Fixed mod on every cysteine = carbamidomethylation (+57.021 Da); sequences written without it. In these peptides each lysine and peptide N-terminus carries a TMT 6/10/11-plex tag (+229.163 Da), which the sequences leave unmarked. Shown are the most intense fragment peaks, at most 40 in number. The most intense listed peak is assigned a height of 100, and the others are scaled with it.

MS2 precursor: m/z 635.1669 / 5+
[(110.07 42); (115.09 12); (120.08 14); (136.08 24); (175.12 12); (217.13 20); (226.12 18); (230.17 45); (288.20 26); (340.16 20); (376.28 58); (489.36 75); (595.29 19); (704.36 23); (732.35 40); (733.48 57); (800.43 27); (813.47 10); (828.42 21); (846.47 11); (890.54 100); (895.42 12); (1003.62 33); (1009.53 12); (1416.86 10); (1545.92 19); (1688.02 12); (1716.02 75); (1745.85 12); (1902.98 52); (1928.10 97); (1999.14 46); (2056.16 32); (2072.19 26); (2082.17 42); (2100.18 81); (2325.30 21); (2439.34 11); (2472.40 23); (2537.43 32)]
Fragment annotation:
m/z 120.08: F immonium
m/z 226.12: internal-PQ
m/z 230.17: cleaved tag
m/z 340.16: internal-PQN
m/z 376.28: y1
m/z 489.36: y2
m/z 733.48: y4
m/z 890.54: b4
m/z 1003.62: b5
m/z 1688.02: a9
m/z 1716.02: b9
m/z 1928.10: b11
m/z 1999.14: b12
m/z 2072.19: a13
m/z 2082.17: b13-18
m/z 2100.18: b13
m/z 2325.30: b15
m/z 2439.34: b16
Putative IDs:
1) SKTDLPEEKPDATPQNPFLK (prob. 0.99)
Elemental formula: C132[13C]16H239N29[15N]4O42 | Monoisotopic mass: 3170.7999 Da | Share of listed intensity explained: 63% | Bond coverage: 10 of 19 | Measured neutral mass: 3170.798 Da

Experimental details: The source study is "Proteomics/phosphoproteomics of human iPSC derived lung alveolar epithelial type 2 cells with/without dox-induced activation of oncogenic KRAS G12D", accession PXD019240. The sample originates from Homo sapiens. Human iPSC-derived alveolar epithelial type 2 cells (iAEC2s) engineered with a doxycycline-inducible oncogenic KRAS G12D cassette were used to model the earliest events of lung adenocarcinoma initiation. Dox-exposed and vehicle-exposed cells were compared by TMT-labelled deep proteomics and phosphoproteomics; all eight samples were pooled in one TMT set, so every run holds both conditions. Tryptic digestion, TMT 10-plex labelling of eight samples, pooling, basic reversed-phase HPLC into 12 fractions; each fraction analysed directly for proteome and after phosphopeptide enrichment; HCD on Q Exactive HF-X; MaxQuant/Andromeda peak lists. Sample conditions: strain: iPSC line with NKX2-1 GFP and SFTPC tdTomato reporters; material: iPSC-derived alveolar epithelial type 2 cells; genotype: doxycycline-inducible KRAS G12D in AAVS1; extract: whole proteome; tmt mix: doxycycline vs vehicle. The protease used was trypsin. The experiment used Q Exactive HF-X as its mass spectrometer. Peaks come from MaxQuant's processed lists, in which most multiply charged fragments are given as 1+.